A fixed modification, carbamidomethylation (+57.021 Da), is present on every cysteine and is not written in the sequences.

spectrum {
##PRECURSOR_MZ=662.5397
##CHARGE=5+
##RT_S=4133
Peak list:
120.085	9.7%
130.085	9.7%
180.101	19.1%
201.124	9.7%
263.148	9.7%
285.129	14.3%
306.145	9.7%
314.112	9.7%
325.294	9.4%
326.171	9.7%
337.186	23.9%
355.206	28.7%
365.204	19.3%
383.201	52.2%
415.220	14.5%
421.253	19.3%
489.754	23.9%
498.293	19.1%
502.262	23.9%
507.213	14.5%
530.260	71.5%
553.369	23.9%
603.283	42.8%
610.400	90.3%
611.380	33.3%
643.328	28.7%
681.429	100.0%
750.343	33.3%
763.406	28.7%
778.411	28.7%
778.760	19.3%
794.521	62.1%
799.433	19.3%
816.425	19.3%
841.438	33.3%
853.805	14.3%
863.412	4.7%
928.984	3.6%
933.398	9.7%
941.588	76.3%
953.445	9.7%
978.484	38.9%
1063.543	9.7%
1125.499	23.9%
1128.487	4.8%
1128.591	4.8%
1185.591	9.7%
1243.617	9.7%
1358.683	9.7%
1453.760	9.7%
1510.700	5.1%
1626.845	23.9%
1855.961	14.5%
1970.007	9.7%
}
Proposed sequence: LM(+15.99)GGLDM(+15.99)LILNHITQTSLSLFHDDIHSVR
Estimated probability: 0.90
PTMs: oxidation on M2 and oxidation on M7; Elemental formula: C144H234N40O45S2; Calculated mass: 3307.6693 Da; Explained intensity: 30%; Backbone bonds with an ion: 11 of 28; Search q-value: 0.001; Measured neutral mass: 3307.662 Da
Peak labels:
498.293  y4
611.380  y5 +I
841.438  y7 +DD
978.484  y8 +H
489.754  y8^2
763.406  y13^2
1626.845  y14 +T
1855.961  y16 +TQ
778.411  y20^3
853.805  y22^3 +LI
603.283  b6
750.343  b7 +M(+15.99)
863.412  b8 +L
1453.760  b13
1185.591  b11-H2O
365.204  int(LNH)
120.085  imm(F)

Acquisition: For digestion, trypsin was used.